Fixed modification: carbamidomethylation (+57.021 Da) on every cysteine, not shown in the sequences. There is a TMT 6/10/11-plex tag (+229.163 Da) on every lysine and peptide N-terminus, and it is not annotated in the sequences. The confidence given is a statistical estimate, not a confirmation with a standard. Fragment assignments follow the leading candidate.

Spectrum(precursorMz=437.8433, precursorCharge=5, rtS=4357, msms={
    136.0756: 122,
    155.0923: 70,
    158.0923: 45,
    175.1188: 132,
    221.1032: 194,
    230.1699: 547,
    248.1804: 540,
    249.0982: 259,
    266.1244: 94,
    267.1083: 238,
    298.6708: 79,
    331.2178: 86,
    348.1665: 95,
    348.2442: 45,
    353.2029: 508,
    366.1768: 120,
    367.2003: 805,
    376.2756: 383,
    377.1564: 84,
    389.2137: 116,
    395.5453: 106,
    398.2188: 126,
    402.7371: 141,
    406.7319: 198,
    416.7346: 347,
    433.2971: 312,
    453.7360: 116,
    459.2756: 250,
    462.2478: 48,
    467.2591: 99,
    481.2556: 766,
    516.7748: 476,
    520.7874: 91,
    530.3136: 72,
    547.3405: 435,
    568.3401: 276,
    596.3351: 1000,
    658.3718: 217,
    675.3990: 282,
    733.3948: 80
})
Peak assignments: 596.3351 is b3, 367.2003 is b4 2+, 481.2556 is b6 2+, 230.1699 is tag ion, 516.7748 is b7 2+, 547.3405 is y3, 376.2756 is y1, 416.7346 is b5 2+, 433.2971 is y2, 675.3990 is y4, 568.3401 is a3, 249.0982 is internal EH-H2O, 459.2756 is b2, 267.1083 is internal EH, 658.3718 is y4-NH3, 406.7319 is y5 2+, 398.2188 is y5-NH3 2+, 366.1768 is internal HVE, 348.1665 is internal HVE-H2O, 266.1244 is internal QH, 520.7874 is y7 2+, 331.2178 is b1, 733.3948 is b4, 298.6708 is b3 2+, 530.3136 is y3-NH3, 462.2478 is y6-H2O 2+
Proposed sequence: TQHHVEALVEHQNGK
How sure: 0.99
Modified residues: only the fixed ones
Theoretical neutral mass: 2184.1805 Da
Precursor mass error: -0.2 ppm
Matched intensity: 77%
Bond coverage: 13 of 14
Observed mass: 2184.180 Da

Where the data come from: Sample species: Homo sapiens. Conditions of this sample: material: lung tissue; clinical group: never-smoker lung adenocarcinoma without EGFR or ALK alteration; extract: tryptic peptides, high-pH reversed-phase fraction, global proteome; fraction: 6. Protease for the digest: trypsin. These are HCD spectra acquired on Q Exactive.